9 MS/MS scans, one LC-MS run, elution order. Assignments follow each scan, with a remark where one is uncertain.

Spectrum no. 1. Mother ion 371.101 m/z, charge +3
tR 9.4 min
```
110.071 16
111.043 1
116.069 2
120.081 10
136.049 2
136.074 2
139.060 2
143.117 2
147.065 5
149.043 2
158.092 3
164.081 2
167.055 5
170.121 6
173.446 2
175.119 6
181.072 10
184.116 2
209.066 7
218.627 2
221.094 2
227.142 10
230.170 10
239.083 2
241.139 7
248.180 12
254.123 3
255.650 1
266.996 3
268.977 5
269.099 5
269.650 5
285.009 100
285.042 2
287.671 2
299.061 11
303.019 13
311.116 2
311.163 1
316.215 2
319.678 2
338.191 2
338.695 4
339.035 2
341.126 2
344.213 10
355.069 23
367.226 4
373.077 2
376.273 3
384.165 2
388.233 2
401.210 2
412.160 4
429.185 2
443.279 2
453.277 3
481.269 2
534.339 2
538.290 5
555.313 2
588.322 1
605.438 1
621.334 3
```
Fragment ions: nothing assigned
Proposed peptide: unassigned

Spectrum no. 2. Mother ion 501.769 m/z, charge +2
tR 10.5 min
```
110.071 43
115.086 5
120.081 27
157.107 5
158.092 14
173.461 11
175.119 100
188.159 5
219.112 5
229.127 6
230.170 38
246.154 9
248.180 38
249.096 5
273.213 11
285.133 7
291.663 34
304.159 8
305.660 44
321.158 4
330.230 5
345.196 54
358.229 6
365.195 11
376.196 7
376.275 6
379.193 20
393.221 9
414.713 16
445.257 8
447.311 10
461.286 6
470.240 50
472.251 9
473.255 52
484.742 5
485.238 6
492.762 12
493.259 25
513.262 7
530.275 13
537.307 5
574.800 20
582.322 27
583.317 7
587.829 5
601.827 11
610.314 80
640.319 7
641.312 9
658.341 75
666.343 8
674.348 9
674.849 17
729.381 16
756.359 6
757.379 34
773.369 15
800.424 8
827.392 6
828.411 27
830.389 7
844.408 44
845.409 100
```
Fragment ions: nothing assigned
Proposed peptide: unassigned

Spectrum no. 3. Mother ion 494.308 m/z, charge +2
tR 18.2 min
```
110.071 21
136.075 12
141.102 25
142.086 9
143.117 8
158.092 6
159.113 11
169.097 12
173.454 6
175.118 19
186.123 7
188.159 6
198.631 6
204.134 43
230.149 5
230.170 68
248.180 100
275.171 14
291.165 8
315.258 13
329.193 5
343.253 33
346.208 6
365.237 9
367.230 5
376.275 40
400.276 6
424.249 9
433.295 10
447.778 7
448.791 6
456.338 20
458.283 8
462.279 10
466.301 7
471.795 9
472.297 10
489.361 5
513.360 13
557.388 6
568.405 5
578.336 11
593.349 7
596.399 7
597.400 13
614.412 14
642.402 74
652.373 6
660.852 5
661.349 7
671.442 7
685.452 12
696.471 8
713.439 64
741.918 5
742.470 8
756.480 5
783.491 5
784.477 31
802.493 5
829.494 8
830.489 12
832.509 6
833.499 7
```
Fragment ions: nothing assigned
Proposed peptide: not identified

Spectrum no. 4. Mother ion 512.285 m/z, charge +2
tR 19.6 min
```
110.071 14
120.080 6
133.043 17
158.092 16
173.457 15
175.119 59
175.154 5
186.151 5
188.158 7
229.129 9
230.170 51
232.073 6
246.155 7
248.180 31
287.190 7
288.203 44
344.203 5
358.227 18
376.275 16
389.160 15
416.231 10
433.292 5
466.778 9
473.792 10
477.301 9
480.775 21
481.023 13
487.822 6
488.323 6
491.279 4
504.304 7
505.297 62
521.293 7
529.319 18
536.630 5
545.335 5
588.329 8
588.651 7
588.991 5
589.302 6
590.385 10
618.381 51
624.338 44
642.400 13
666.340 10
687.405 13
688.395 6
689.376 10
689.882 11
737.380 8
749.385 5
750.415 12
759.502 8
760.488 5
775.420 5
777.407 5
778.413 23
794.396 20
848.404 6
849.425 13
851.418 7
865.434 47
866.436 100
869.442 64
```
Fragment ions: y(1) +R (175.119); y(2) +A (246.155); y(5) +FIC(+57.02) (666.340); y(6) +A (737.380); b(1) +(+229.16)-G (287.190); b(2) +A (358.227); b(3) +F (505.297); b(4) +I (618.381); b(5) +C(+57.02) (778.413); y(1)-NH3 (158.092); y(2)-NH3 (229.129); y(3)-NH3 (389.160); a(3) (477.301); a(4) (590.385); a(5) (750.415); F immonium (120.080); C(cam) immonium (133.043); whole tag (230.170)
Proposed peptide: (+229.16)-GAFIC(+57.02)AR
Match confidence: probable
Other contenders: none
Monoisotopic mass: 1022.5534 Da
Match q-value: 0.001

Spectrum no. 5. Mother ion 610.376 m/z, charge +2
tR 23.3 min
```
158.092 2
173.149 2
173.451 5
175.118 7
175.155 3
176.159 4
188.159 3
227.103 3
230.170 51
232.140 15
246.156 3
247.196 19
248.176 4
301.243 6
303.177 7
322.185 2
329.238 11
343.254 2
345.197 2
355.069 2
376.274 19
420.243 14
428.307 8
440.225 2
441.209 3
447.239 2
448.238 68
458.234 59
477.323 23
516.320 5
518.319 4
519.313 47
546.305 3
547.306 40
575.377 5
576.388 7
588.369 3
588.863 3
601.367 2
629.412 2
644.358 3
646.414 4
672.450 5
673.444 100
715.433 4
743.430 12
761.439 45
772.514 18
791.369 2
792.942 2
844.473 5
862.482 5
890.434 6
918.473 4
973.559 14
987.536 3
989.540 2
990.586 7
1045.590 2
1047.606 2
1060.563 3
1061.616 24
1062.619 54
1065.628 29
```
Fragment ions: y(1) +K(+229.16) (376.274); y(2) +T (477.323); y(3) +V (576.388); b(1) +(+229.16)-V (329.238); b(4) +NNS (644.358); b(5) +V (743.430); b(6) +T (844.473); a(1) (301.243); a(5) (715.433); precursor-H2O++ (601.367); whole tag (230.170)
Proposed peptide: (+229.16)-VNNSVTK(+229.16)
Match confidence: unlikely
Other contenders: none
Probable co-eluting peptide: (+229.16)-VVFADPEGR/2 at m/z 609.84, with y(1) (175.118); y(2) (232.140); b(2) (428.307); y(4) (458.234); b(3) (575.377); b(4) (646.414); b(5) (761.439); y(7) (791.369); y(8) (890.434); b(7) (987.536)

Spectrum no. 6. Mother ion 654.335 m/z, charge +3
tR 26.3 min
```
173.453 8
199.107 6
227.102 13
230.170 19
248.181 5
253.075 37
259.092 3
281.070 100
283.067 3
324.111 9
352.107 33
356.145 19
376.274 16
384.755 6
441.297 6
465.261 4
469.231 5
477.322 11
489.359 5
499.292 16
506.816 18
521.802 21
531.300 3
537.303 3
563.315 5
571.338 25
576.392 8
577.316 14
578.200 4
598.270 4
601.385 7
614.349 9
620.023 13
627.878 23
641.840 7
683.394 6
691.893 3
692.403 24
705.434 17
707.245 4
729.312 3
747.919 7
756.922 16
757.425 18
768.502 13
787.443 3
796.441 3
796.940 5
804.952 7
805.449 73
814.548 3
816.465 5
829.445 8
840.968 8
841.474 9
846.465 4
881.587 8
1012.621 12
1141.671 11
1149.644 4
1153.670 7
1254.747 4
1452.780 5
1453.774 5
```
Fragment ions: nothing assigned
Proposed peptide: unassigned

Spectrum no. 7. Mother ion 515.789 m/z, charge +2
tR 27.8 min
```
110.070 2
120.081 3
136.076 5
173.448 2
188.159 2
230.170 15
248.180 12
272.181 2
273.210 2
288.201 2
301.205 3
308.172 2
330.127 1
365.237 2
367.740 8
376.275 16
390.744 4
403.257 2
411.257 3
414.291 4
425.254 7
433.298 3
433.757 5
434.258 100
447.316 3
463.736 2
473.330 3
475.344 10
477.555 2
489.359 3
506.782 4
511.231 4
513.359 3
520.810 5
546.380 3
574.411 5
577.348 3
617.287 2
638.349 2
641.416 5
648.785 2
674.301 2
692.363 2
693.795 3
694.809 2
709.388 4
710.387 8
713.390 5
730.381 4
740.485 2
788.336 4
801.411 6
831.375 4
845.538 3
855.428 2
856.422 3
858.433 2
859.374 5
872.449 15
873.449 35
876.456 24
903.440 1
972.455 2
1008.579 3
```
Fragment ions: nothing assigned
Proposed peptide: no peptide assigned

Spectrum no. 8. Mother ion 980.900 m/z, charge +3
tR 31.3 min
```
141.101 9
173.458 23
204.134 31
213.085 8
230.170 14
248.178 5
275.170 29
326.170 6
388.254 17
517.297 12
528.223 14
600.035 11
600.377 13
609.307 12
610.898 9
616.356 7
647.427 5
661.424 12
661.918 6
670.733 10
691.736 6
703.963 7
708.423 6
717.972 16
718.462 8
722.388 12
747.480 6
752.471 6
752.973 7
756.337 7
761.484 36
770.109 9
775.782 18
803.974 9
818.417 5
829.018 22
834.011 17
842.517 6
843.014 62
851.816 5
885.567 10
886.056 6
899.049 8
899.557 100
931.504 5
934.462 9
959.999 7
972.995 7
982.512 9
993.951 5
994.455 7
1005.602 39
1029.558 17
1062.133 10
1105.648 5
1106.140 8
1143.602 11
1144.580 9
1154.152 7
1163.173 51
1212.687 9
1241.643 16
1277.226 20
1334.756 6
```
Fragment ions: nothing assigned
Proposed peptide: no peptide assigned

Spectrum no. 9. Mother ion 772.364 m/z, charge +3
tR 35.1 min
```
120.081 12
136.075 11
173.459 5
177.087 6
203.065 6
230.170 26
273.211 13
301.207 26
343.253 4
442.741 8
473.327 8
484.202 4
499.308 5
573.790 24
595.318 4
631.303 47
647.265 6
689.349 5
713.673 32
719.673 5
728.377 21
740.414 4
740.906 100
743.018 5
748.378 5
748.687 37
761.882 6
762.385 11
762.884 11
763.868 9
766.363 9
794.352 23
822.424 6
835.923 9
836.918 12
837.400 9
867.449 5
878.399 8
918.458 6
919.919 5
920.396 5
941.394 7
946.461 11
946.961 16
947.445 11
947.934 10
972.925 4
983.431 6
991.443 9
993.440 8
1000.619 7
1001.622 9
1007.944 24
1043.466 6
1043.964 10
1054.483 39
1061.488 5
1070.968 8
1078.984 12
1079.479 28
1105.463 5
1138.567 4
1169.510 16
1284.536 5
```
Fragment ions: nothing assigned
Proposed peptide: not identified

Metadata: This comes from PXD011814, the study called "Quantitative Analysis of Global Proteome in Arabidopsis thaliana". The sample comes from Arabidopsis thaliana. The sample: material: seedling. For digestion, trypsin was used. Measured on Q Exactive (HCD).